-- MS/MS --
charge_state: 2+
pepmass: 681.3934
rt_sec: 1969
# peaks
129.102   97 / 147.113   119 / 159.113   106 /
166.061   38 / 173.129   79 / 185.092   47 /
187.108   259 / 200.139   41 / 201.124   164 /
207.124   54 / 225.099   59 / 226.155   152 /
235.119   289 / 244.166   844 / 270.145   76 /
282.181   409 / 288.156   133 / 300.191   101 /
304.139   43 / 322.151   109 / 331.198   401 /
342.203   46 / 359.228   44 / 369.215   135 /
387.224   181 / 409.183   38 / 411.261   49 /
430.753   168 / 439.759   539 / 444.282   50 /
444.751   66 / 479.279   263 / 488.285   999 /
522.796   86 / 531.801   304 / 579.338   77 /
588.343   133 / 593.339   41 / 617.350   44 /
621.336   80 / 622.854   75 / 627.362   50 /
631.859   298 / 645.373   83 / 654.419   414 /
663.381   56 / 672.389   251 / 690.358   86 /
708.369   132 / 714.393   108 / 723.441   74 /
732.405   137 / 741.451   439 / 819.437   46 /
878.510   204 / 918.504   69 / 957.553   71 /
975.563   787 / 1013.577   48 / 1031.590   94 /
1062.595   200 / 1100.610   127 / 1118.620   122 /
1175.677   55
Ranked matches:
1) VSLSPHSPLLSPK (99%)
Modified residues: none
Formula: C62H104N16O18
Mass error: +0.6 ppm
Neutral mass: 1360.772 Da
Order not shown by the fragments: P8-L9
Annotation:
- 129.102: y1-H2O+
- 147.113: y1+
- 159.113: a2+
- 173.129: int SL-CO
- 185.092: int SP
- 187.108: b2+
- 201.124: int SL
- 207.124: int PH-CO
- 225.099: int HS
- 226.155: y2-H2O+
- 235.119: int PH
- 244.166: y2+
- 270.145: int SLS-H2O
- 282.181: b3-H2O+
- 288.156: int SLS
- 300.191: b3+
- 304.139: int SPH-H2O
- 322.151: int SPH
- 331.198: y3+
- 359.228: a4+
- 369.215: b4-H2O+
- 387.224: b4+
- 409.183: int SPHS
- 411.261: int SPLL
- 430.753: y8-H2O++
- 439.759: y8++
- 444.282: y4+
- 479.279: y9-H2O++
- 488.285: y9++
- 522.796: y10-H2O++
- 531.801: y10++
- 579.338: y11-H2O++
- 588.343: y11++
- 593.339: a6+
- 621.336: b6+
- 622.854: y12-H2O++
- 631.859: y12++
- 645.373: int PHSPLL
- 654.419: y6+
- 672.389: prec-H2O++
- 690.358: b7-H2O+
- 708.369: b7+
- 723.441: y7-H2O+
- 741.451: y7+
- 878.510: y8+
- 918.504: b9+
- 957.553: y9-H2O+
- 975.563: y9+
- 1013.577: b10-H2O+
- 1031.590: b10+
- 1062.595: y10+
- 1100.610: b11-H2O+
- 1118.620: b11+
- 1175.677: y11+

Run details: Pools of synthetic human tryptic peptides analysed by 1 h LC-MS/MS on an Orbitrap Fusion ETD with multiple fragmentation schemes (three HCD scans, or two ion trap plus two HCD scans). Recorded for this sample: run type: standard. Note that fragmentation was by HCD. No biological sample was used; the peptides were synthesised.